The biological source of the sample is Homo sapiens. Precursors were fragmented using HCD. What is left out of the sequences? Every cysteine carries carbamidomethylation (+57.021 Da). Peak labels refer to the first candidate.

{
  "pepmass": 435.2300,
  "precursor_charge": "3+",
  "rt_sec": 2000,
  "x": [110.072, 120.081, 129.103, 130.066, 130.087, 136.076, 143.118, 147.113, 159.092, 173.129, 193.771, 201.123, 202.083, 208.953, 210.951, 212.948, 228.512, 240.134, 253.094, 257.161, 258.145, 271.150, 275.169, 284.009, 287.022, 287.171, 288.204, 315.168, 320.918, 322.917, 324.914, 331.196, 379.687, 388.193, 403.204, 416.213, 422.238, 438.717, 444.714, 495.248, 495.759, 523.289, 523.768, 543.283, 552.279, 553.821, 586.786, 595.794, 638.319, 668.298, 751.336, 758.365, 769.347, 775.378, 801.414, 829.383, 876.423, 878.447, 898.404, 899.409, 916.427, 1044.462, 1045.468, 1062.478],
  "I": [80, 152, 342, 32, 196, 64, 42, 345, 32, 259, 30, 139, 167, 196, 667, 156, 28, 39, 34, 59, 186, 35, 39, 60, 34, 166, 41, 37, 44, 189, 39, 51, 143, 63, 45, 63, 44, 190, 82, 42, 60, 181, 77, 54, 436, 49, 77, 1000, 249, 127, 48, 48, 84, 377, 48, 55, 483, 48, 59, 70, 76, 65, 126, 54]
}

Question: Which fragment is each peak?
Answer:
* 147.113 = y1 +K
* 275.169 = y2 +Q
* 422.238 = y3 +F
* 523.289 = y4 +T
* 638.319 = y5 +D
* 775.378 = y6 +H
* 388.193 = y6 2+
* 876.423 = y7 +T
* 438.717 = y7 2+
* 523.768 = y9 2+ +GI
* 552.279 = y10 2+ +G
* 595.794 = y11 2+ +S
* 201.123 = b2 +IS
* 258.145 = b3 +G
* 315.168 = b4 +G
* 129.103 = y1-H2O
* 130.087 = y1-NH3
* 257.161 = y2-H2O
* 586.786 = y11-H2O 2+
* 240.134 = b3-H2O
* 173.129 = a2
* 287.171 = a4
* 202.083 = SGG internal
* 253.094 = HD internal
* 110.072 = immonium H
* 120.081 = immonium F

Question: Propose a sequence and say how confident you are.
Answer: ISGGITHDTFQK [good, 90%]